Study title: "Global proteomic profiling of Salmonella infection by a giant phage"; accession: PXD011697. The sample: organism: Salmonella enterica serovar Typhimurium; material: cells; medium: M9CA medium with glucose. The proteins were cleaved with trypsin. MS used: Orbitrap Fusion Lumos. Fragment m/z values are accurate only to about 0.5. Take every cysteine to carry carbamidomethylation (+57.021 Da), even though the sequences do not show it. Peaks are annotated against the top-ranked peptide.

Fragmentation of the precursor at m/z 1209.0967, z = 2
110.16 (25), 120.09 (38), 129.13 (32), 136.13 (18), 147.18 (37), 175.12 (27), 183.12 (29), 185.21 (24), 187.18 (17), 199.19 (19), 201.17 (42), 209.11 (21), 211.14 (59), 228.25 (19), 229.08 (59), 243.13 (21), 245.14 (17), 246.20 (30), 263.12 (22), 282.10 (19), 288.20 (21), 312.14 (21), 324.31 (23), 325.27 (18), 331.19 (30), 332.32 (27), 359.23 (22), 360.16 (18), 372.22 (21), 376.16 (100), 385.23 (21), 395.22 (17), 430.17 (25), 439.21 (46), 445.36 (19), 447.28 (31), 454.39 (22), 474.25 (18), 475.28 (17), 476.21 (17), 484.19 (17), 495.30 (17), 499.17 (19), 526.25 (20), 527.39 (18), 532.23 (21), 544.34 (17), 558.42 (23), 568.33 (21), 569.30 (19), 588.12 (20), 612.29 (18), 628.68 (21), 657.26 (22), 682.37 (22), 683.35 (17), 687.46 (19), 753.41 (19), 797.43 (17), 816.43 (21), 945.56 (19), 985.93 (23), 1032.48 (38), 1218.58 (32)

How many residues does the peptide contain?
21 residues long.

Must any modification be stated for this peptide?
No reportable modification.

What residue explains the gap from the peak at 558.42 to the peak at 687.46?
Spacing 129.04 -> glutamate (E), residue mass 129.04.

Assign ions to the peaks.
immonium F 120.09; y1-H2O 129.13; y1 147.18; a2 201.17; b2-H2O 211.14; y2-H2O 228.25; b2 229.08; y2 246.20; y3 359.23; b3 376.16; y4 or b4-NH3 430.17; b4 447.28; b5-H2O 526.25; b5 544.34; y5 558.42; b6 657.26; y6 687.46; y7 816.43; y8 945.56; y17++ 985.93; y9 1032.48; y10 1218.58

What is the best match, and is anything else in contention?
DIFAPLIDENAWSEEEQAIVK
Confidence in the match: 99%

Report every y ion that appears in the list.
y1, y2, y3, y5, y6, y7, y8, y9, y10 and y17.

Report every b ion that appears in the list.
b2, b3, b4, b5 and b6.

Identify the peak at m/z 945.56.
Peak at m/z 945.56, assigned y8: the last 8 residues (EEEQAIVK), charge 1+.

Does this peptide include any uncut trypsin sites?
None were missed.